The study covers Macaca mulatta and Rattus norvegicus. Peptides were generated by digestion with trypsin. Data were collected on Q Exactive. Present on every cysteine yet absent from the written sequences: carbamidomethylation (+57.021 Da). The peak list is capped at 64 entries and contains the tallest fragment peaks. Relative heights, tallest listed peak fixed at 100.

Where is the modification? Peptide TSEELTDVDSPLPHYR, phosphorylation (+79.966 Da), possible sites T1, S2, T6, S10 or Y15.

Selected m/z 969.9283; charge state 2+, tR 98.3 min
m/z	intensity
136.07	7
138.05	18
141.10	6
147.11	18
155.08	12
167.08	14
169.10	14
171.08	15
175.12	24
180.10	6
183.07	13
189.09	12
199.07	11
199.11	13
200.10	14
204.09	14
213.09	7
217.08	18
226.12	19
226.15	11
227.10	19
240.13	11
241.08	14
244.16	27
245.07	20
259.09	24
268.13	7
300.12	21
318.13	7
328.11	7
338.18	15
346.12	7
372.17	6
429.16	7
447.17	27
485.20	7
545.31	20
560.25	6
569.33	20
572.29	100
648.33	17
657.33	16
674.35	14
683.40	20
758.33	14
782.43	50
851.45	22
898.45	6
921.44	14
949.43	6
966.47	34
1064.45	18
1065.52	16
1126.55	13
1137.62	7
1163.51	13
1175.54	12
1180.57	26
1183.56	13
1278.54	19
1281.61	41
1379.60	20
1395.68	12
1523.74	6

S10 fits y8+ at 1064.45, y9+ at 1163.51 and y10+ at 1278.54; the alternative, T6, fails to. It is S10, and not Y15, that fits y2+ at 338.18, y4+ at 572.29 and y6+ at 782.43. What is seen for b4+ at 447.17, y10+ at 1278.54 and y11+ at 1379.60 fits S10 and does not fit S2. The modification lies on S10, hence TSEELTDVDS[+79.9663]PLPHYR.

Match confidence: firm, 99%
Assigned peaks: 175.12 = y1+ | 338.18 = y2+ | 572.29 = y4+ | 782.43 = y6+ | 949.43 = y7+ | 1064.45 = y8+ | 1163.51 = y9+ | 1278.54 = y10+ | 1379.60 = y11+ | 189.09 = b2+ | 318.13 = b3+ | 447.17 = b4+ | 560.25 = b5+ | 851.45 = y7-H3PO4+ | 966.47 = y8-H3PO4+ | 1180.57 = y10-H3PO4+ | 1281.61 = y11-H3PO4+ | 1523.74 = y13-H3PO4+ | 171.08 = b2-H2O+ | 300.12 = b3-H2O+ | 429.16 = b4-H2O+ | 199.07 = int. SE-H2O | 217.08 = int. SE | 241.08 = int. EE-H2O | 259.09 = int. EE | 328.11 = int. SEE-H2O | 346.12 = int. SEE | 372.17 = int. EEL | 136.07 = imm. Y